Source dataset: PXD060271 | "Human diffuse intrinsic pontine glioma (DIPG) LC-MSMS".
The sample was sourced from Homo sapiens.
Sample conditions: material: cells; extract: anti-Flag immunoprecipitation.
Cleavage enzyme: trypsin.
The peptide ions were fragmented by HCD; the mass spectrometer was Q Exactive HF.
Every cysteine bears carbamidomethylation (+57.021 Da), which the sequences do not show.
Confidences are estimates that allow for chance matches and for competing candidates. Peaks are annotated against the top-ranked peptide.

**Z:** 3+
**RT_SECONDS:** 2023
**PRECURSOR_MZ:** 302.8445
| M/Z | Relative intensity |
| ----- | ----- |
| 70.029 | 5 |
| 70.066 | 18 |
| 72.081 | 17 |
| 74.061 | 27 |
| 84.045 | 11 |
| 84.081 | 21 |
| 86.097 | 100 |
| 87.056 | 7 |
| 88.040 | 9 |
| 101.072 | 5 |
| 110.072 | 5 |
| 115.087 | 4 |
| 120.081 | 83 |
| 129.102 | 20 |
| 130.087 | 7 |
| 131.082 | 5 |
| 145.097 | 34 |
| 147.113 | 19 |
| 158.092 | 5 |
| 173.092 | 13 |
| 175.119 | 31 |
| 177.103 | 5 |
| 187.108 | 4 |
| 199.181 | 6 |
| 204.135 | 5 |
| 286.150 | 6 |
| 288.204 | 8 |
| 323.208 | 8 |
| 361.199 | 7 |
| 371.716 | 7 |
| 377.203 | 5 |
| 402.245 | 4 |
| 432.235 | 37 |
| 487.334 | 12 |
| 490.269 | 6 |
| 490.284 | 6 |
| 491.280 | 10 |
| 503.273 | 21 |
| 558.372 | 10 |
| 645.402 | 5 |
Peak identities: y1 +K (147.11); y1^2 (74.06); y2 +G (204.14); y4 +IR(+14.02) (487.33); y5 +A (558.37); y6 +S (645.40); y6^2 (323.21); y1-H2O (129.10); y1-NH3 (130.09); y2-NH3 (187.11); y7-NH3^2 (371.72); imm K-NH3 (84.08); imm L/I (86.10); imm N (87.06); imm F (120.08)
Leading candidate: FNSAIR(+14.02)GK 85%; or other 15%
Mods: methylation on R6
Calculated mass: 905.5083 Da
Mass error: +3.7 ppm
Backbone bonds with an ion: 5 of 7
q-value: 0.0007
Protein: RNA-binding protein 39 (RBM39, Q14498)
Taxon: Homo sapiens
Neutral mass: 905.512 Da
Order not shown by the fragments: F1-N2, I5-R6